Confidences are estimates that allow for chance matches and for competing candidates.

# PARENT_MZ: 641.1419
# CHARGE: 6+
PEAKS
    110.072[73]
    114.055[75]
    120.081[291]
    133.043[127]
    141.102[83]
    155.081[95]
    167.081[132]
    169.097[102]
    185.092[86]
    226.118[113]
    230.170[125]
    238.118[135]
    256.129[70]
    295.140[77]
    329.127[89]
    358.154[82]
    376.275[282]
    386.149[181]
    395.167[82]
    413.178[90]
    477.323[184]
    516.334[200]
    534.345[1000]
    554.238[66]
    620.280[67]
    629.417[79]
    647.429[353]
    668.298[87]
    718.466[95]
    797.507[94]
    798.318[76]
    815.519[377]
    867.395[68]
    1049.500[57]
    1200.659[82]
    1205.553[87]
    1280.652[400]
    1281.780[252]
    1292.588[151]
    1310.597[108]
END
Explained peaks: 376.28 (y1 +K[TMT6plex]), 477.32 (y2 +T), 534.35 (y3 +G), 647.43 (y4 +L), 718.47 (y5 +A), 815.52 (y6 +P), 1200.66 (y10), 114.06 (b1 +[Acetyl]-A), 516.33 (y3-H2O), 629.42 (y4-H2O), 797.51 (y6-H2O), 1205.55 (b12-NH3), 141.10 (AP-CO internal), 155.08 (PG internal), 167.08 (PS-H2O internal), 169.10 (AP internal), 185.09 (PS internal), 226.12 (APG internal), 238.12 (PSA-H2O internal), 256.13 (PSA internal), 329.13 (AC[Carbamidomethyl]P internal), 386.15 (PGAC[Carbamidomethyl] internal), 413.18 (PGGGGS internal), 554.24 (PGAC[Carbamidomethyl]PA internal), 110.07 (imm(H)), 120.08 (imm(F)), 133.04 (imm(C(cam))), 230.17 (whole tag)
Best match: [Acetyl]-AEPSAATQSHSISSSSFGAEPSAPGGGGSPGAC[Carbamidomethyl]PALGTK[TMT6plex]
Certainty: low, 60%
Observed mass: 3840.808 Da

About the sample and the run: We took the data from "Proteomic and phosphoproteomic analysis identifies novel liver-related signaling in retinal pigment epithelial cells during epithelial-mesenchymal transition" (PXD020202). Sample species: Homo sapiens. The sample: strain: hiPSC-derived retinal pigment epithelium (from IMR-90 fibroblast iPSCs); material: cells. The digestion used trypsin. Instrument used: Q Exactive. Peaks come from MaxQuant's processed lists, in which most multiply charged fragments are given as 1+.